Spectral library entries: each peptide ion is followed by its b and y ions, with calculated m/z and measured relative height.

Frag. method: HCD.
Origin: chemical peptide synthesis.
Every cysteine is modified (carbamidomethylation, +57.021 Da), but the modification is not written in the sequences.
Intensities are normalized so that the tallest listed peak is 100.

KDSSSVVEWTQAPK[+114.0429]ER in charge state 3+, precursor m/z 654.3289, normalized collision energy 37
175.119	15	y1
244.129	5	b2
304.162	5	y2
322.180	24	y4^2
331.161	3	b3
357.698	2	y5^2
418.193	2	b4
505.225	4	b5
546.299	7	y3
604.294	25	b6
643.352	100	y4
703.362	17	b7
714.389	50	y5
832.405	25	b8
842.448	39	y6
943.496	28	y7
1018.484	4	b9
1119.532	2	b10
1129.575	7	y8
1258.617	3	y9

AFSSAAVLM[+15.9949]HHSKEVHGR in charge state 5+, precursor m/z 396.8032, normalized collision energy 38
175.119	72	y1
185.103	37	y3^2
219.113	28	b2
232.140	55	y2
306.145	4	b3
362.857	5	y9^3
369.199	64	y3
406.722	4	y7^2
419.201	4	b12^3
464.214	11	b5
468.268	57	y4
475.252	48	y8^2
543.781	32	y9^2
597.310	59	y5
617.299	6	y10^2
725.405	33	y6
794.412	11	y14^2
812.437	100	y7
949.496	65	y8
1086.555	11	y9

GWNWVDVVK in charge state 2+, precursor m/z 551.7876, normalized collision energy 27
147.113	13	y1
244.108	100	b2
246.181	11	y2
345.250	7	y3
358.151	17	b3
373.216	1	y6^2
430.237	6	y7^2
460.277	18	y4
523.277	3	y8^2
544.230	3	b4
559.345	39	y5
745.424	42	y6
857.394	1	b7
859.467	95	y7
956.462	1	b8